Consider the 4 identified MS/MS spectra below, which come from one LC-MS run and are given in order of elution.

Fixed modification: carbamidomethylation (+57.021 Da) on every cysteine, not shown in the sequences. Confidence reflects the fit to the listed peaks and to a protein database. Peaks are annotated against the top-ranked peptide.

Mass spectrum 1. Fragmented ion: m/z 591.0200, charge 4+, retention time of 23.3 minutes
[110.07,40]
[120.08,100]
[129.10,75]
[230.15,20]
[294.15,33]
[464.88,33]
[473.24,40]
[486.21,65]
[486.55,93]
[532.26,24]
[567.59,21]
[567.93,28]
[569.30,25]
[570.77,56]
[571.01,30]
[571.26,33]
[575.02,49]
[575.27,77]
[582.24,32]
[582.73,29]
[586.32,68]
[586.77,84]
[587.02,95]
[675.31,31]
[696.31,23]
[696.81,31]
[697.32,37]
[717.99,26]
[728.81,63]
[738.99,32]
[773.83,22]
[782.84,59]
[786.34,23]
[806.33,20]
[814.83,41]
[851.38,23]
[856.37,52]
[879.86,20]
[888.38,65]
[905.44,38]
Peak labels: 294.15 -> y2, 532.26 -> y4, 728.81 -> y11(2+), 486.21 -> y11(3+), 814.83 -> y13(2+), 888.38 -> y14(2+), 473.24 -> b4, 586.32 -> b5, 905.44 -> b8, 567.59 -> b14(3+), 738.99 -> b18(3+), 129.10 -> y1-H2O, 696.81 -> y11-CH4SO(2+), 782.84 -> y13-CH4SO(2+), 806.33 -> y13-NH3(2+), 856.37 -> y14-CH4SO(2+), 879.86 -> y14-NH3(2+), 569.30 -> b5-NH3, 230.15 -> a2, 575.02 -> parent-CH4SO(4+), 586.77 -> parent-NH3(4+), 110.07 -> Imm-H, 120.08 -> Imm-F, 486.55 -> y11(3+) 13C, 567.93 -> b14(3+) 13C, 575.27 -> parent-CH4SO(4+) 13C, 587.02 -> parent-NH3(4+) 13C, 697.32 -> y11-CH4SO(2+) 13C
Candidate sequences:
* KEQSIFGDHRDEEEETHM(ox)K 99%
Bond coverage: 8 of 18
Source protein: Drebrin (DBN1, Q16643)

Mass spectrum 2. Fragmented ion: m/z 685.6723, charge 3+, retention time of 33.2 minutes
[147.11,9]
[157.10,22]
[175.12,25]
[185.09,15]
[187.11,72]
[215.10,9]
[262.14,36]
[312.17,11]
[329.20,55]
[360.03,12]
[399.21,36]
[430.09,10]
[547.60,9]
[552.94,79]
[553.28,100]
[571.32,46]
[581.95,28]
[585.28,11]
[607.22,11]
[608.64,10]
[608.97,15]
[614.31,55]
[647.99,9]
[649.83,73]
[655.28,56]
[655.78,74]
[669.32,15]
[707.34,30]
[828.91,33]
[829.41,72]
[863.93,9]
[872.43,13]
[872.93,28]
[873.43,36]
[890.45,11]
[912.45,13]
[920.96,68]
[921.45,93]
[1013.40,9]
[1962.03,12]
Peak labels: 175.12 -> y1, 399.21 -> y3, 649.83 -> y11(2+), 581.95 -> y15(3+), 920.96 -> y16(2+), 614.31 -> y16(3+), 215.10 -> b2, 828.91 -> b15(2+), 872.43 -> b16(2+), 912.45 -> y16-NH3(2+), 187.11 -> a2
Candidate sequences:
* DVPSPFNHRPGSHLDSHR 90%
Bond coverage: 6 of 17
Source protein: Drebrin (DBN1, Q16643)

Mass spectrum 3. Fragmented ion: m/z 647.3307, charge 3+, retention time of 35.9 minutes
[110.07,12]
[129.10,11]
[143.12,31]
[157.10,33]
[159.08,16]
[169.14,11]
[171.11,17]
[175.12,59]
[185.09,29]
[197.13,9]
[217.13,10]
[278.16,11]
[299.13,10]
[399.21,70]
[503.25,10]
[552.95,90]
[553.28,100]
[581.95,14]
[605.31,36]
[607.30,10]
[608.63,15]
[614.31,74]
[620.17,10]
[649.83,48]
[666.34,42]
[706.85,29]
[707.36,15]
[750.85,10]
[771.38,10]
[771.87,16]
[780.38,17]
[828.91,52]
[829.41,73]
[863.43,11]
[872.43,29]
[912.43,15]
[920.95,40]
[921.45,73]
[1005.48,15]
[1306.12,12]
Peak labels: 175.12 -> y1, 399.21 -> y3, 1005.48 -> y9, 503.25 -> y9(2+), 649.83 -> y11(2+), 706.85 -> y12(2+), 780.38 -> y13(2+), 828.91 -> y14(2+), 552.95 -> y14(3+), 872.43 -> y15(2+), 581.95 -> y15(3+), 920.95 -> y16(2+), 614.31 -> y16(3+), 197.13 -> b2, 771.38 -> b14(2+), 771.87 -> y13-NH3(2+), 863.43 -> y15-H2O(2+), 912.43 -> y16-NH3(2+), 169.14 -> a2, 110.07 -> Imm-H, 553.28 -> y14(3+) 13C, 829.41 -> y14(2+) 13C, 921.45 -> y16(2+) 13C
Candidate sequences:
* VPSPFNHRPGSHLDSHR 99%
Bond coverage: 9 of 16
Source protein: Drebrin (DBN1, Q16643)

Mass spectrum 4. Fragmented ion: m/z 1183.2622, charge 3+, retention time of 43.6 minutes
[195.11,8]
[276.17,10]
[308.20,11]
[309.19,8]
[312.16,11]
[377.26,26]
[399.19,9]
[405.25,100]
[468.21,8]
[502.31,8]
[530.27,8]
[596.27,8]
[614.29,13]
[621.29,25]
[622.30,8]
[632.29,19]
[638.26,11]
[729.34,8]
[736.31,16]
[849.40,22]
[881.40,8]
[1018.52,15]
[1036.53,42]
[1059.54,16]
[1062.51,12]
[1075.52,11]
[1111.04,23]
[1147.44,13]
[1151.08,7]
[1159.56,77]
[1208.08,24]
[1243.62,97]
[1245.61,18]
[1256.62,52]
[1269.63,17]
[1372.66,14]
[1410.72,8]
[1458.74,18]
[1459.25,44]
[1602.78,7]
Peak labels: 276.17 -> y2, 621.29 -> y5, 736.31 -> y6, 849.40 -> y7, 1059.54 -> y9, 530.27 -> y9(2+), 1243.62 -> y11, 1372.66 -> y12, 1062.51 -> y19(2+), 1111.04 -> y20(2+), 1159.56 -> y21(2+), 1208.08 -> y22(2+), 1256.62 -> y23(2+), 1458.74 -> y27(2+), 632.29 -> b6, 729.34 -> b7, 1036.53 -> b10, 312.16 -> b3-H2O, 399.19 -> b4-H2O, 614.29 -> b6-H2O, 1018.52 -> b10-H2O, 195.11 -> int(PP), 308.20 -> int(PPL), 405.25 -> int(PPPL), 502.31 -> int(PPPLP), 1459.25 -> y27(2+) 13C
Candidate sequences:
* EVTSSQPPPLPPPPPPAQETQEPSPILDSEETR 90%
Bond coverage: 14 of 32
Source protein: Drebrin (DBN1, Q16643)

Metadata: Organism(s): Homo sapiens. Peptides were fragmented with HCD.